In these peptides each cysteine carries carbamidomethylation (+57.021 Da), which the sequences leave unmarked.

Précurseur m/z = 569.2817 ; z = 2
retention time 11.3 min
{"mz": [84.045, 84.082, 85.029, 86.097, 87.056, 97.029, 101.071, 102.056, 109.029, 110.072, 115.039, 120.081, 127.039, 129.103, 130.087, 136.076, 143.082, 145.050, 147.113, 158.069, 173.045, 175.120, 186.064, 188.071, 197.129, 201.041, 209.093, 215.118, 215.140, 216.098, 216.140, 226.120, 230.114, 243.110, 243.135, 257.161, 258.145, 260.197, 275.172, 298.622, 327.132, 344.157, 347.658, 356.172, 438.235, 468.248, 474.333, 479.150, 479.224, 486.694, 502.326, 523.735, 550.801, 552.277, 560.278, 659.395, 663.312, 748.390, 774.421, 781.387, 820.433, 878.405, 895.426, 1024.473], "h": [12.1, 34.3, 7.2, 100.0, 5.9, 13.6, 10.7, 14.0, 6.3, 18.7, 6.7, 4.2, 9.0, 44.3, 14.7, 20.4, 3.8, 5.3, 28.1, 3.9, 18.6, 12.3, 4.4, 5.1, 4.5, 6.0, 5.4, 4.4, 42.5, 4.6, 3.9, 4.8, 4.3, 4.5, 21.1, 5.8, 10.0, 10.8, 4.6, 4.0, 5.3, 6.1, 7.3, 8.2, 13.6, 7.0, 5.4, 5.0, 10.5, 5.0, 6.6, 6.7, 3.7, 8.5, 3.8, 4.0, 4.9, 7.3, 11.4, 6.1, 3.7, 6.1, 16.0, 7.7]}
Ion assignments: 84.045 (Imm-E-H2O), 84.082 (Imm-K-NH3), 86.097 (Imm-L/I), 87.056 (Imm-N), 101.071 (Imm-Q), 102.056 (Imm-E), 129.103 (y1-H2O), 130.087 (y1-NH3), 136.076 (Imm-Y), 147.113 (y1), 215.140 (a2), 216.098 (internal NT), 230.114 (internal TQ), 243.110 (internal QN), 243.135 (b2), 257.161 (y2-H2O), 258.145 (y2-NH3), 275.172 (y2), 344.157 (internal NTQ), 438.235 (y3), 552.277 (y4), 560.278 (parent-H2O^2), 663.312 (y5-NH3), 781.387 (y6), 878.405 (y7-NH3), 895.426 (y7), 1024.473 (y8)
Hits:
  LENTQNYQK	99%
Theoretical neutral mass: 1136.5462 Da | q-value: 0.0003 | Observed mass: 1136.549 Da | Order not fixed by the main ion series: T4-Q5

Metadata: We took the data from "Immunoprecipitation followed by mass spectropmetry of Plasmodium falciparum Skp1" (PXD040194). Derived from Plasmodium falciparum 3D7. The peptides result from digestion with trypsin. Fragment spectra were generated by HCD and measured on Q Exactive HF.